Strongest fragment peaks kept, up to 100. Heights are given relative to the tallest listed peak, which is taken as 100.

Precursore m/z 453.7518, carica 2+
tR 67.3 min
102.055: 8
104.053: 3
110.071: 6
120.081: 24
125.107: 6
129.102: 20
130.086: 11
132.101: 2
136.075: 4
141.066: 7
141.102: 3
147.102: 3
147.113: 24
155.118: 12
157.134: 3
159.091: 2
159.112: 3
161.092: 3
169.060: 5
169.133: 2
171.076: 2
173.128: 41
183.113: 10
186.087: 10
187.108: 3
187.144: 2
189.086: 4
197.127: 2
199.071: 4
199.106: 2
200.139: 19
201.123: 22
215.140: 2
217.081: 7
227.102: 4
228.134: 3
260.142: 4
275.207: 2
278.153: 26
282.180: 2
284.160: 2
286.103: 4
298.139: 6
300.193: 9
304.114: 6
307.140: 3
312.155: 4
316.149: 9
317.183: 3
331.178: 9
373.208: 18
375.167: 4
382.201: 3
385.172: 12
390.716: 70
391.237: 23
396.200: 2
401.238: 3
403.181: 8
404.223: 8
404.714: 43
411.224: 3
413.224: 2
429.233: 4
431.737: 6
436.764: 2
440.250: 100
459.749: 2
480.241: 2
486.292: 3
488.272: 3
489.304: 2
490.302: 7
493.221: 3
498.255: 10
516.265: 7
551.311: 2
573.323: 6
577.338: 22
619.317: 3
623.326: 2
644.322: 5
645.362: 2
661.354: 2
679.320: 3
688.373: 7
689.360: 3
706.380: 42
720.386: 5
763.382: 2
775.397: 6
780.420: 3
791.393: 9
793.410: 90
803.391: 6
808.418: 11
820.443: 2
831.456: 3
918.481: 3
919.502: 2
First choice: LSESVLMK
Confidence in the match: 99%
Chemical formula: C39H71N9O13S | Mass error: -0.2 ppm | Share of listed intensity explained: 45% | Neutral mass: 905.489 Da | Stretches of unproven order: none
Ion assignments: 147.113 = y1; 278.153 = y2; 391.237 = y3; 490.302 = y4; 577.338 = y5; 706.380 = y6; 793.410 = y7; 201.123 = b2; 516.265 = b5; 129.102 = y1-H2O; 130.086 = y1-NH3; 260.142 = y2-H2O; 688.373 = y6-H2O; 775.397 = y7-H2O; 183.113 = b2-H2O; 312.155 = b3-H2O; 498.255 = b5-H2O; 173.128 = a2; 488.272 = a5; 282.180 = int. SVL-H2O; 286.103 = int. SES-H2O; 298.139 = int. ESV-H2O; 300.193 = int. SVL; 304.114 = int. SES; 316.149 = int. ESV; 403.181 = int. SESV; 429.233 = int. ESVL; 102.055 = imm E; 104.053 = imm M

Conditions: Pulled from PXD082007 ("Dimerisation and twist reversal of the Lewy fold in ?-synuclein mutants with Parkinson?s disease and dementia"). In terms of species, the sample is from Homo sapiens. Sample conditions: material: brain; extract: sarkosyl-insoluble fraction; method: label-free LC-MS/MS, Q Exactive Plus. Protein cleavage by trypsin. Fragmentation by HCD.